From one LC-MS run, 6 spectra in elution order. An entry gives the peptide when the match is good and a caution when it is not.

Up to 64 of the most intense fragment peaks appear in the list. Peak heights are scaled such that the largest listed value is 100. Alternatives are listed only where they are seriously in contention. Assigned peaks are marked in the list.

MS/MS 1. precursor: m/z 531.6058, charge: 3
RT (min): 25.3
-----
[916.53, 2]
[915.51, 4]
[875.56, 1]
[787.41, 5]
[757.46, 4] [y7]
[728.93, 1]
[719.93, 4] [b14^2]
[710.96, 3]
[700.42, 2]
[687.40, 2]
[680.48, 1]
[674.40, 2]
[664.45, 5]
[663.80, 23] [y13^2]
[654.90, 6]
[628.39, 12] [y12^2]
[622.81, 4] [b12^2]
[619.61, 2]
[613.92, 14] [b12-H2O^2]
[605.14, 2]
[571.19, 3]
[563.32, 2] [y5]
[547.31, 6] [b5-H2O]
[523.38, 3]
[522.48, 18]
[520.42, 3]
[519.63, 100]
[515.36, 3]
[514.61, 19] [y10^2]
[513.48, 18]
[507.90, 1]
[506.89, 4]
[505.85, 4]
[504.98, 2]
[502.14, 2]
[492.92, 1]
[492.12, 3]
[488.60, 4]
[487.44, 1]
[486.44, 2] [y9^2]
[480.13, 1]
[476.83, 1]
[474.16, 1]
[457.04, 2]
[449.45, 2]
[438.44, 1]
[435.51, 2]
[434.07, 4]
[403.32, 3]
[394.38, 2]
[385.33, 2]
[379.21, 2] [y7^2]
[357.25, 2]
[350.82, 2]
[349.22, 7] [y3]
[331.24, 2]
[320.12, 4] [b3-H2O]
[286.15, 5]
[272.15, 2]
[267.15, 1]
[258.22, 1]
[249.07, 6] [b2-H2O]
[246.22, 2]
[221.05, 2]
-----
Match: EHANIGTIGHVDHGK[Label:13C(6)15N(2)]
Confidence: almost certain
Mods: a heavy SILAC label on K15; Monoisotopic mass: 1591.7947 Da; Mass error: +0.6 ppm; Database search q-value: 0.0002

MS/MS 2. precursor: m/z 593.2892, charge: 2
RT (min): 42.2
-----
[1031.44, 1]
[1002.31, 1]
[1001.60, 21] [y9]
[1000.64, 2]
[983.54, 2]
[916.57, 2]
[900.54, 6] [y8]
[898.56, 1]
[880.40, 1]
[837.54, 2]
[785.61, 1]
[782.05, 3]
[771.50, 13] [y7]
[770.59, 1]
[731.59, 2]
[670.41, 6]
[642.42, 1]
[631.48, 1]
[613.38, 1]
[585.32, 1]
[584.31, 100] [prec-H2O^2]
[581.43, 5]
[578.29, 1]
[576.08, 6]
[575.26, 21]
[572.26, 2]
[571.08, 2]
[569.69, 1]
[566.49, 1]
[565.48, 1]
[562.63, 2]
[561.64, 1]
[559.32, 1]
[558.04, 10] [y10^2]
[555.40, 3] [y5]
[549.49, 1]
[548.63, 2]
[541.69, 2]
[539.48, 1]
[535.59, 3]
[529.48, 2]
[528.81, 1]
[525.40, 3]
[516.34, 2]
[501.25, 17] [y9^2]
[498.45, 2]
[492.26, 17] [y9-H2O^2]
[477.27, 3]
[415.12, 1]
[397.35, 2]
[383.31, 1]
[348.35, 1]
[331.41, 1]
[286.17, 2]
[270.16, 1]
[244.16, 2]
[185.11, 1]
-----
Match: ALTETDGDIDK[Label:13C(6)15N(2)]
Confidence: almost certain
Mods: a heavy SILAC label on K11; Monoisotopic mass: 1184.5652 Da; Mass error: -1.1 ppm; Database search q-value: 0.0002

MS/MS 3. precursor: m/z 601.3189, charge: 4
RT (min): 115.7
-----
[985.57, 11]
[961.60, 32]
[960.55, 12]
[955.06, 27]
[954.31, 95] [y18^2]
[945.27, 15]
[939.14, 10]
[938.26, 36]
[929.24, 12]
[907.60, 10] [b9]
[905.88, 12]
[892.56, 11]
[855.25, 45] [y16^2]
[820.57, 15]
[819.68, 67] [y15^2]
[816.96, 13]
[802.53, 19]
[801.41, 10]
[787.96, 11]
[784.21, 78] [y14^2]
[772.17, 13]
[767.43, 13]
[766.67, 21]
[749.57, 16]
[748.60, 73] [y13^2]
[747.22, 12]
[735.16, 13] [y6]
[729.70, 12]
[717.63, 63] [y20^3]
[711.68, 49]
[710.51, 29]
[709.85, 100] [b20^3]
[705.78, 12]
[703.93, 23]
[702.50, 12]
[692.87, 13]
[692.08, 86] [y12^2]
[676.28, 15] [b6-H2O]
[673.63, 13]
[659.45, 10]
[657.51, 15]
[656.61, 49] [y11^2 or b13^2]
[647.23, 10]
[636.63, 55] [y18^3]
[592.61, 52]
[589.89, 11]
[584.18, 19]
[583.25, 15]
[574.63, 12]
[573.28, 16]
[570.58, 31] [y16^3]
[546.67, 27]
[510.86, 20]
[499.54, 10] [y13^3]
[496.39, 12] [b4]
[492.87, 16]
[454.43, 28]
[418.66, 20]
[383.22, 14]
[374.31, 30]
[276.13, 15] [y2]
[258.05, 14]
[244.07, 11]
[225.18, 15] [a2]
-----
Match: [Delta:H(2)C(2)]-IINEPTAAALAYGLDKTDKDEK
Confidence: less likely

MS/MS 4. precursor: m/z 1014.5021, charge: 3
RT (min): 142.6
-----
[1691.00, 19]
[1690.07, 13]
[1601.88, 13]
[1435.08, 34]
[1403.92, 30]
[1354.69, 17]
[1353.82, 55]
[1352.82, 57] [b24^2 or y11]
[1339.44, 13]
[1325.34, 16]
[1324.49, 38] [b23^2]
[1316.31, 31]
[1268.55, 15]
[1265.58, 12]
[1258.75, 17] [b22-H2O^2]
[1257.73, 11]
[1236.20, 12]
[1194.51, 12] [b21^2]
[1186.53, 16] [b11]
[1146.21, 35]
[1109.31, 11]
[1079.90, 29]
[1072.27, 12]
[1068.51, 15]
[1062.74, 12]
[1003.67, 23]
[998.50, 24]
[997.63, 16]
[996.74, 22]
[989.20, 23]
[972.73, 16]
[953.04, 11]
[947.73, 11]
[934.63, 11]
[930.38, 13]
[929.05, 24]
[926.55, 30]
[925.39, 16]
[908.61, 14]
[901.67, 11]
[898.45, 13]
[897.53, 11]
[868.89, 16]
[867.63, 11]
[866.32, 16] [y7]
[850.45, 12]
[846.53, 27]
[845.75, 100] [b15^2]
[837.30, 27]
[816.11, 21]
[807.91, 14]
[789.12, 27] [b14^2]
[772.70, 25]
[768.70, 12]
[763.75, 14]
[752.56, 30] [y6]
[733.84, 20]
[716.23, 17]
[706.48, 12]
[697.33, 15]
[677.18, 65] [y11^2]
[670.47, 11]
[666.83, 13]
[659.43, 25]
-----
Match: [Carbamidomethyl]-TLDIGGDKELSYLNLPEEMNPFLGYR
Confidence: less likely

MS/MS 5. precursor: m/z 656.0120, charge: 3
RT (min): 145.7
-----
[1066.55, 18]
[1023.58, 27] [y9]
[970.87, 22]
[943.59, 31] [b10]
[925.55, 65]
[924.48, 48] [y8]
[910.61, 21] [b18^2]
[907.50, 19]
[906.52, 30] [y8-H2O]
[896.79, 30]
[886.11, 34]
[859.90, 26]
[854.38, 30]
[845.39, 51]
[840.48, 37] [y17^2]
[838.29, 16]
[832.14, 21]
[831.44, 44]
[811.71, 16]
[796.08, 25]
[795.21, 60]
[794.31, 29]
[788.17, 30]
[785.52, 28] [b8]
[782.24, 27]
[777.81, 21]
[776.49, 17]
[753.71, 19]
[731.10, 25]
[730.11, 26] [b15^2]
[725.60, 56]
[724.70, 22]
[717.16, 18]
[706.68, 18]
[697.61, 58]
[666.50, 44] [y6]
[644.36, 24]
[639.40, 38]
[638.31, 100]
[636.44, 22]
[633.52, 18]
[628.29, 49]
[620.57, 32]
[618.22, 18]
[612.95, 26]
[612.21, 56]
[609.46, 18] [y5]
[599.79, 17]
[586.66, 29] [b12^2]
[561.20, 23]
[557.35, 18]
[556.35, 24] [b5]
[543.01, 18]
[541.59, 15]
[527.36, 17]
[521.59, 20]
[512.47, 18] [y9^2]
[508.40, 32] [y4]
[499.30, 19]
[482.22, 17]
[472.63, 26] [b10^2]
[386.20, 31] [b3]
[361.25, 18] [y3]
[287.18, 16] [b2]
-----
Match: [Delta:H(2)C(2)]-LFVIGGGDSAVEEGTFLTK
Confidence: highly likely
Mods: an acetaldehyde adduct on the N-terminus; Monoisotopic mass: 1965.0095 Da; Mass error: +2.4 ppm; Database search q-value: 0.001

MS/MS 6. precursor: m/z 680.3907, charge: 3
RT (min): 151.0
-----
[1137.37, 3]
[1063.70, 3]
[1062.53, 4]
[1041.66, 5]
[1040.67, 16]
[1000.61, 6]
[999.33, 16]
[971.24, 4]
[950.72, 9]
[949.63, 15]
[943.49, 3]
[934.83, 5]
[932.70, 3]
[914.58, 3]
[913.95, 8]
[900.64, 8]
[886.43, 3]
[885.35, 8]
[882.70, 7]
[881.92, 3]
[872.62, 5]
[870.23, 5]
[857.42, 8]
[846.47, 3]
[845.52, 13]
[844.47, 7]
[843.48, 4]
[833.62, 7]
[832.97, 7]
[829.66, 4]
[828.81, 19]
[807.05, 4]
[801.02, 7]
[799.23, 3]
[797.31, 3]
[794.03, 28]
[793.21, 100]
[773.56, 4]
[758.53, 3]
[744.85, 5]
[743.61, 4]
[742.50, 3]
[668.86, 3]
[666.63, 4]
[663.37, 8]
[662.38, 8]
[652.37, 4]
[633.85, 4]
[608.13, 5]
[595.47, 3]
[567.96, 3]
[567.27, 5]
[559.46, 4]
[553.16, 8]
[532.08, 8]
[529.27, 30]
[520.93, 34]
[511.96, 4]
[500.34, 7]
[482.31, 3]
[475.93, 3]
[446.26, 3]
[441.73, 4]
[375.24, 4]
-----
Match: unassigned

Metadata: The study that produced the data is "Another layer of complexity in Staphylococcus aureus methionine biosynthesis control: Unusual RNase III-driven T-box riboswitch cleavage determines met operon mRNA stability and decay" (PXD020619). Species of origin: Staphylococcus aureus subsp. aureus str. Newman. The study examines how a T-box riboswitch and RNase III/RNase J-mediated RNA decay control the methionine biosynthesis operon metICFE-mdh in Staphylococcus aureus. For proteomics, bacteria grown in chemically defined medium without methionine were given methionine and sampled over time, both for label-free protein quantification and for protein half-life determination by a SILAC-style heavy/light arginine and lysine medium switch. Protease used: trypsin. Which fragmentation method? CID. Fragment m/z values are accurate only to about 0.5.